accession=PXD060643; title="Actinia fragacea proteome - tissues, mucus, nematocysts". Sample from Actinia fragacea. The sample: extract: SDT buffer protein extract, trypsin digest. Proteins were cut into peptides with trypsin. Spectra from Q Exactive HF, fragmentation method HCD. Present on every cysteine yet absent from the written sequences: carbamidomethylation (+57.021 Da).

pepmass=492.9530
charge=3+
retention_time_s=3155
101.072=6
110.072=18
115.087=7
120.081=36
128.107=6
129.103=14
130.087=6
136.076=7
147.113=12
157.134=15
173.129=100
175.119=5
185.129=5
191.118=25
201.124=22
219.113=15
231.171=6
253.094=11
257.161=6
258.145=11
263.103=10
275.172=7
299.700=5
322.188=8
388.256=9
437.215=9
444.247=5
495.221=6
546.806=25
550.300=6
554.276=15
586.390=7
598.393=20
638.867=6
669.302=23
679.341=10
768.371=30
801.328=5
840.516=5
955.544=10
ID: SIAIHDLEPLLQK, 99%
PTMs: none; Mass error: +1.6 ppm; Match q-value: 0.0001; Protein match: Carboxypeptidase B-like (LOC116306475, A0A6P8IYZ4); Precursor neutral mass: 1475.837 Da; Specificity: one end was not made by the enzyme; Order not shown by the fragments: S1-I2, A3-I4, L7-E8, P9-L10
Ions assigned: 101.07 Q immonium, 110.07 H immonium, 129.10 y1-18, 130.09 y1-17, 147.11 y1, 157.13 int(IA-28), 173.13 a2, 185.13 int(IA), 201.12 b2, 253.09 int(HD), 257.16 y2-18, 258.15 y2-17, 275.17 y2, 299.70 y5^2+, 322.19 int(AIH), 388.26 y3, 437.22 int(AIHD), 495.22 int(HDLE), 546.81 y9^2+, 598.39 y5, 638.87 y11^2+, 840.52 y7, 955.54 y8